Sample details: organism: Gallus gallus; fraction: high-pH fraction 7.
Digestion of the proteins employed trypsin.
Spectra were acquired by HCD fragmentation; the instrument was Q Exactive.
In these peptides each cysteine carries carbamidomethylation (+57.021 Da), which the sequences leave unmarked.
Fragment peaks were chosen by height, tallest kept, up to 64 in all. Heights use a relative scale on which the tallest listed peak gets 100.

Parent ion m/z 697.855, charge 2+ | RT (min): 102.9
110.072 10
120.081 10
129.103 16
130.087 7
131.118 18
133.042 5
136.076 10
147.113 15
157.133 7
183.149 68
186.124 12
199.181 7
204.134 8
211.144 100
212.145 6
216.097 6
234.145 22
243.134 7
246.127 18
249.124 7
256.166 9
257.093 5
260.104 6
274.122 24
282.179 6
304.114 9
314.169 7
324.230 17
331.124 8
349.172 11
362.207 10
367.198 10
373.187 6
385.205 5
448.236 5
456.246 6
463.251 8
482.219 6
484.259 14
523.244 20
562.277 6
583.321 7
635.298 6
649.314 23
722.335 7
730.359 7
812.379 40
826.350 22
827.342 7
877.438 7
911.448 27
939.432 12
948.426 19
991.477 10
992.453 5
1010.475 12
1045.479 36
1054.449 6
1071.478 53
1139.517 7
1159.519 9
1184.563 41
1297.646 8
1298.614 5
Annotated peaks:
- 129.10: y1-H2O
- 130.09: y1-NH3
- 133.04: C(cam) immonium
- 136.08: Y immonium
- 147.11: y1
- 183.15: a2
- 211.14: b2
- 234.15: y2
- 246.13: int IC-CO
- 274.12: int IC
- 324.23: b3
- 349.17: y3
- 448.24: y4
- 484.26: b4
- 583.32: b5
- 649.31: y6
- 812.38: y7
- 911.45: y8
- 1054.45: y9-NH3
- 1071.48: y9
- 1184.56: y10
- 1297.65: y11
Rank 1: PLICVYSNVDSK
How sure: very high
Other contenders: nothing close
PTMs: only the fixed ones
Formula: C61H99N15O20S
Calculated mass: 1393.6912 Da
Cleavages seen: 10 of 11
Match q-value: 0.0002
Protein: Malonyl-CoA-acyl carrier protein transacylase, mitochondrial (MCAT, A0A1D5PZK7)
Species: Gallus gallus